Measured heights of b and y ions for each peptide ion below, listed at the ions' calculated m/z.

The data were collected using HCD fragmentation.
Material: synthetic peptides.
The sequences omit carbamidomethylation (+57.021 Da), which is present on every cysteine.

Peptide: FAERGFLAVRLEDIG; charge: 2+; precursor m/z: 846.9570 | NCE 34
219.113	8	b2
504.257	5	b4
574.322	16	b10++
673.383	13	y12++
695.385	9	b12++
752.899	100	b13++
801.446	5	y7
821.430	5	b7
872.484	7	y8
892.468	8	b8
985.568	4	y9
991.536	6	b9
1189.658	15	y11

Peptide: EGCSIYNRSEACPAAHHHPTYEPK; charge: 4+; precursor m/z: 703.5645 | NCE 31
147.113	5	y1
187.071	3	b2
187.108	2	y3++
244.166	41	y2
347.102	7	b3
373.208	2	y3
462.230	7	y12+++
504.749	4	y8++
515.574	2	y13+++
539.253	3	y14+++
573.278	4	y9++
608.797	5	y10++
663.311	5	y17+++
692.841	46	y12++
701.326	22	y18+++
734.372	21	y6
755.680	100	y19+++
759.329	3	b20+++
772.857	7	y13++
793.375	29	y20+++
808.375	10	y14++
822.385	52	y21+++
871.431	8	y7
872.897	4	y15++
875.729	14	y22+++
894.736	9	y23+++

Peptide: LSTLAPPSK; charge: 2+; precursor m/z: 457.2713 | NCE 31
147.113	8	y1
201.123	19	b2
234.145	3	y2
302.171	5	b3
306.689	5	y6++
331.198	9	y3
357.213	3	y7++
428.250	100	y4
499.287	56	y5
612.372	23	y6
713.419	33	y7
800.451	25	y8

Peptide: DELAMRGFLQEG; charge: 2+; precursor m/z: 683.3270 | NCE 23
205.082	31	y2
245.077	75	b2
333.140	46	y3
358.161	45	b3
429.198	34	b4
446.225	18	y4
460.718	8	b8++
517.260	23	b9++
561.292	16	y10++
581.290	38	b10++
645.811	69	b11++
716.340	25	b6
806.416	16	y7
920.429	64	b8
937.456	30	y8
1008.493	41	y9
1033.514	100	b9
1121.577	16	y10
1161.572	82	b10

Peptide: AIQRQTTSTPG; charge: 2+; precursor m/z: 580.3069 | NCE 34
173.092	100	y2
185.128	3	b2
274.140	6	y3
313.187	1	b3
349.701	1	b6++
469.288	3	b4
597.347	2	b5
698.394	4	b6
799.442	6	b7
847.427	1	y8
886.474	6	b8
975.485	2	y9
987.522	30	b9

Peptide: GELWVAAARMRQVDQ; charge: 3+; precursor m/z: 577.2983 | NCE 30
147.076	6	y1
187.071	24	b2
262.103	2	y2
300.155	9	b3
361.172	1	y3
466.740	1	y7++
486.235	4	b4
502.259	2	y8++
537.777	5	y9++
573.296	39	y10++
585.303	1	b5
622.830	93	y11++
645.331	1	y5
685.362	1	b12++
715.870	100	y12++
772.412	41	y13++
776.372	1	y6
792.409	2	b14++

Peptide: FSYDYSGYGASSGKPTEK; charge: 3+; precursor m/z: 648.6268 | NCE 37
147.113	22	y1
189.105	4	y3++
235.108	35	b2
276.155	13	y2
373.706	5	y7++
377.203	11	y3
417.222	8	y8++
452.740	3	y9++
474.256	100	y4
481.251	13	y10++
513.198	8	b4
562.783	8	y11++
591.293	9	y12++
602.351	12	y5
634.810	12	y13++
659.372	20	y6
716.341	6	y14++
746.404	25	y7
833.436	40	y8
904.473	15	y9
961.495	51	y10
1124.558	8	y11
1181.580	18	y12
1268.612	15	y13

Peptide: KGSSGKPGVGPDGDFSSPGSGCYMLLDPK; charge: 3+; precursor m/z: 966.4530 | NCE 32
147.113	11	y1
186.124	6	b2
244.166	100	y2
273.156	6	b3
359.193	4	y3
417.209	2	b5
472.277	4	y4
534.278	9	b12++
545.304	23	b6
585.361	5	y5
620.302	16	b14++
642.357	2	b7
669.315	17	y12++
693.836	5	b15++
699.378	2	b8
712.831	3	y13++
716.401	3	y6
737.352	6	b16++
780.868	10	b17++
798.447	12	b9
855.468	5	b10
879.464	3	y7
1039.495	4	y8
1067.548	6	b12
1091.479	4	b23++
1096.517	12	y9
1156.999	4	b24++
1183.549	4	y10
1239.596	5	b14
1240.570	8	y11
1327.597	7	b27++
1337.623	24	y12
1424.655	4	y13
1511.687	4	y14
1560.729	7	b17

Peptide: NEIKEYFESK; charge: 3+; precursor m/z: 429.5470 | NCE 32
147.113	50	y1
234.145	100	y2
244.093	13	b2
255.632	14	y4++
337.163	5	y5++
357.177	6	b3
363.187	46	y3
389.193	3	b6++
465.732	31	y7++
510.256	66	y4
522.274	9	y8++
586.795	1	y9++
614.314	4	b5
673.319	29	y5
777.378	1	b6
802.362	34	y6
930.457	9	y7

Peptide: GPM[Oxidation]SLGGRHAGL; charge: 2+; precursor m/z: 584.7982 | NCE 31
155.081	19	b2
455.222	12	b9++
490.740	19	b10++
519.251	18	b11++
556.287	18	y11++
610.342	12	y6
667.363	100	y7
780.448	30	y8
867.480	56	y9
1014.515	18	y10

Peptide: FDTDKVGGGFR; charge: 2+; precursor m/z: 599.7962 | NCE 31
175.119	6	y1
263.103	34	b2
360.711	16	y7++
364.150	6	b3
379.209	2	y3
418.225	5	y8++
436.230	10	y4
468.749	36	y9++
479.177	11	b4
493.252	100	y5
526.262	26	y10++
592.320	83	y6
607.272	6	b5
706.341	16	b6
720.415	32	y7
763.362	1	b7
835.442	22	y8
936.490	21	y9
1024.473	1	b10
1051.517	7	y10

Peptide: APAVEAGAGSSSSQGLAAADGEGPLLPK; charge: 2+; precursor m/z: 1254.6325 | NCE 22
244.166	100	y2
339.203	14	b4
357.250	24	y3
468.245	24	b5
539.282	25	b6
567.386	12	y5
596.304	13	b7
624.408	36	y6
667.341	32	b8
724.362	14	b9
810.472	45	y8
811.394	12	b10
898.427	14	b11
925.499	27	y9
985.495	19	y22++
996.536	31	y10
1021.013	11	y23++
1067.573	40	y11
1072.491	9	b13
1085.535	18	y24++
1135.069	14	y25++
1138.610	38	y12
1170.588	6	y26++
1200.549	30	b14
1219.114	4	y27++
1251.694	12	y13
1308.716	34	y14
1370.655	39	b16
1436.774	11	y15
1441.692	33	b17
1512.729	25	b18
1523.806	10	y16
1583.766	18	b19
1610.838	15	y17
1697.870	14	y18
1698.793	37	b20
1784.902	12	y19
1841.924	24	y20
1884.857	16	b22
1912.961	6	y21
1969.983	7	y22